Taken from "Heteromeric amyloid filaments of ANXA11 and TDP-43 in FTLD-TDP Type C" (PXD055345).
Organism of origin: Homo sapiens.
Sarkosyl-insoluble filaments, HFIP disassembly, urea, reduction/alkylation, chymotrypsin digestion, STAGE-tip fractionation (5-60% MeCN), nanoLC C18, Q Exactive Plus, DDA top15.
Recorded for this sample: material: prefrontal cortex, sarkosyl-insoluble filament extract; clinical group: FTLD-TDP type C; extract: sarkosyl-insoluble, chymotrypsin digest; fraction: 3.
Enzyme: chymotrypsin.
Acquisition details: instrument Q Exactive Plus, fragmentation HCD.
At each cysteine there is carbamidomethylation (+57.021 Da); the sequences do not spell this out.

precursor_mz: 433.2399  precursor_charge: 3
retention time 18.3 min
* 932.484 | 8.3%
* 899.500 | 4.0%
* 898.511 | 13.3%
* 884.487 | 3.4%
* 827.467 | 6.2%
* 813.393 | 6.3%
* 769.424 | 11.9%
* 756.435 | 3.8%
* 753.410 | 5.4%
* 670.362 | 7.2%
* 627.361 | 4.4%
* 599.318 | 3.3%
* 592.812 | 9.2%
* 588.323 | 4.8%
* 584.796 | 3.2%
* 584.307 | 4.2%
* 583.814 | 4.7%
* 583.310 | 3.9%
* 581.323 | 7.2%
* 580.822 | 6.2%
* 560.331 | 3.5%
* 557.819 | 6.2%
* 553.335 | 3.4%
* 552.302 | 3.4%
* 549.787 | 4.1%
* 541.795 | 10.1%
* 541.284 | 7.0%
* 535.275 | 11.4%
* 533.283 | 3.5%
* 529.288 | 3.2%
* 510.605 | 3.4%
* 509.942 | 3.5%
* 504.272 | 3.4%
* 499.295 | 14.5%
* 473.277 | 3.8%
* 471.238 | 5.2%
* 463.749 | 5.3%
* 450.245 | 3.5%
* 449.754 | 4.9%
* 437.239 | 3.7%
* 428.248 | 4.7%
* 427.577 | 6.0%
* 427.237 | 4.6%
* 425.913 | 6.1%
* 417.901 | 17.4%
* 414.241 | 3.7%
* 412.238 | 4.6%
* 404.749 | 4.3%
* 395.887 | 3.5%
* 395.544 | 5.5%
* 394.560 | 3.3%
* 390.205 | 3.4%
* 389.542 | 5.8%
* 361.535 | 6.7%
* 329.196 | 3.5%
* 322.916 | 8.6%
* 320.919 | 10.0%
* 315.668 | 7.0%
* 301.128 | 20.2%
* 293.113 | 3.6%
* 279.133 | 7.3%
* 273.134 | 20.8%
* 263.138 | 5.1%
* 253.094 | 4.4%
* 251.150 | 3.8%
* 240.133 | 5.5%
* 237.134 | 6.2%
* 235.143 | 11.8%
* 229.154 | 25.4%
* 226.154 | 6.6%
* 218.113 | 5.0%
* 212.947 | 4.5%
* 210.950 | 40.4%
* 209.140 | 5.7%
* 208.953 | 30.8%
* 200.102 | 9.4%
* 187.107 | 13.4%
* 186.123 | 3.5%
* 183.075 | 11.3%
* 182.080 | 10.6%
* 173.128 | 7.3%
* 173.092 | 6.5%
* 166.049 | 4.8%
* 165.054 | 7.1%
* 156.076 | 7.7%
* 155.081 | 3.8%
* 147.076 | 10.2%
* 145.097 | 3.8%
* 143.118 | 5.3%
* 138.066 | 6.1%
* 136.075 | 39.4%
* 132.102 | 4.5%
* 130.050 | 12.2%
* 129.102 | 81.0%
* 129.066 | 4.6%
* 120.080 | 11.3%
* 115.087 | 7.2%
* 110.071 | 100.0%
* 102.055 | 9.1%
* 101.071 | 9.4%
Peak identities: {"y1": 132.102, "y2": 229.154, "y7": 756.435, "y8": 827.467, "y8 2+": 414.241, "y9": 898.511, "y9 2+": 449.754, "y10 2+": 499.295, "y11 2+": 580.822, "b2": 301.128, "b4": 471.238, "b10 2+": 535.275, "b11 2+": 583.814, "y5-NH3": 553.335, "a2": 273.134, "prec-H2O 3+": 427.237, "AAG internal": 200.102, "E immonium": 102.055, "H immonium": 110.071, "Y immonium": 136.075, "y11 2+ 13C": 581.323}
Potential peptides: {"HYVAAGERGKPL": "99%"}
Calculated monoisotopic mass: 1296.6939 Da | Precursor mass error: +3.1 ppm | Protein: Epoxide hydrolase 4 (EPHX4, Q8IUS5) | Taxon: Homo sapiens | Residues whose order the peaks leave open: G6-K10